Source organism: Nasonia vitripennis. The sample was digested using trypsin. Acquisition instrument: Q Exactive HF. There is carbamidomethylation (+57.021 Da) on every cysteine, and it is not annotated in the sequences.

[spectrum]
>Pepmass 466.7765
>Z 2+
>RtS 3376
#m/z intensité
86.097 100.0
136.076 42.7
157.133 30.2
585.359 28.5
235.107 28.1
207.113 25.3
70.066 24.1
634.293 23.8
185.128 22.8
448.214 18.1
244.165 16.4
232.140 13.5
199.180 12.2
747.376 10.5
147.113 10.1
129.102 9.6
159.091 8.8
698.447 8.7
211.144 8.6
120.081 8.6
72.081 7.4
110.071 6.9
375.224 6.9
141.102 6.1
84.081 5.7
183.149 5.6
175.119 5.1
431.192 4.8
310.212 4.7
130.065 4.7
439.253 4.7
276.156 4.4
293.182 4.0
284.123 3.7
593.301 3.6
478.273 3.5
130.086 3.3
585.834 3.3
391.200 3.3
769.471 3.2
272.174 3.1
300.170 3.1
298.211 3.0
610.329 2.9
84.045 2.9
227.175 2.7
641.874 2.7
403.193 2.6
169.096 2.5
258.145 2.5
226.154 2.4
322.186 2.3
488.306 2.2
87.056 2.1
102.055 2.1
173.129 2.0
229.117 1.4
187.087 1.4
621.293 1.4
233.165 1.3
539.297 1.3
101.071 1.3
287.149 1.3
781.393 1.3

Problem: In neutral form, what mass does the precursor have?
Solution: That works out to 931.538 Da: (m/z − 1.00728) × 2.

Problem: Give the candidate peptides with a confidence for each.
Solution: YALPLVEK [0.99]

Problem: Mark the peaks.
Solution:
  70.066 Imm-P
  72.081 Imm-V
  84.045 Imm-E-18
  84.081 Imm-K-17
  86.097 Imm-L/I
  102.055 Imm-E
  129.102 y1-18
  130.086 y1-17
  136.076 Imm-Y
  147.113 y1
  183.149 LP-28 internal
  207.113 a2
  211.144 LP internal
  229.117 VE internal
  235.107 b2
  258.145 y2-18
  276.156 y2
  293.182 y5^2
  310.212 PLV internal
  375.224 y3
  439.253 PLVE internal
  488.306 y4
  585.359 y5
  698.447 y6
  769.471 y7
Apparently also in the isolation window: ALLWTDGR (2+, m/z 466.25): y1 175.119, b2 185.128, y2 232.140, b3 298.211, y4 448.214, y5 634.293, y6 747.376